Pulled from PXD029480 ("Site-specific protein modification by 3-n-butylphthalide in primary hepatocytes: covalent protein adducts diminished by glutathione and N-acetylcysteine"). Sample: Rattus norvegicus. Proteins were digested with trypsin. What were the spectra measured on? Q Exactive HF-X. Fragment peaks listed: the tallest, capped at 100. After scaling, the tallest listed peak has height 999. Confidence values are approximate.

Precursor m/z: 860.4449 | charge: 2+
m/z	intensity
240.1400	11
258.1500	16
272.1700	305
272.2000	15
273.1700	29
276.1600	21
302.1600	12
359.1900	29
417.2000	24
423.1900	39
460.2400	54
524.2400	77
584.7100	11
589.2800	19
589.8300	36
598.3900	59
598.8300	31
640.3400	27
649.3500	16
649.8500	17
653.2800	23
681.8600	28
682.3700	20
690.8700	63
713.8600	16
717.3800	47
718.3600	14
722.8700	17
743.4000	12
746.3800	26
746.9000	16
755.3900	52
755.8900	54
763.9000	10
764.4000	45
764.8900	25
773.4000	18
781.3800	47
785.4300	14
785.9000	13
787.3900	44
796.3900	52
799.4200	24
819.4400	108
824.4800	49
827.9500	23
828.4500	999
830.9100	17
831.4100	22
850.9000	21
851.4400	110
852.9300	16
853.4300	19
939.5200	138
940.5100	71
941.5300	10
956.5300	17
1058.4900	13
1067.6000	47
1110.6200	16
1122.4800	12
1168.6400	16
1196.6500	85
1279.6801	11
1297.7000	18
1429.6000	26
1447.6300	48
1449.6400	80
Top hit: LGGK[Trimethyl]LSPEDKETM[Oxidation]EK, more likely than not
Precursor neutral mass: 1718.875 Da
Peak annotations: {"y_2-18": 258.15, "y_2": 276.16, "y_3-64": 359.19, "y_3": 423.19, "y_4-64": 460.24, "y_4": 524.24, "y_5-64": 589.28, "b_11-18^2+": 589.83, "b_6": 598.39, "b_11^2+": 598.83, "b_12-18^2+": 640.34, "b_12^2+": 649.35, "b_12^2+ iso1": 649.85, "y_5": 653.28, "b_13-18^2+": 713.86, "y_6-64": 717.38, "b_13^2+": 722.87, "y_6": 781.38, "b_14^2+": 787.39, "b_8": 824.48, "parent-64^2+": 828.45, "parent-18^2+": 851.44, "b_9": 939.52, "b_10": 1067.60, "y_9": 1122.48, "b_11": 1196.65, "b_12-18": 1279.68, "b_12": 1297.70}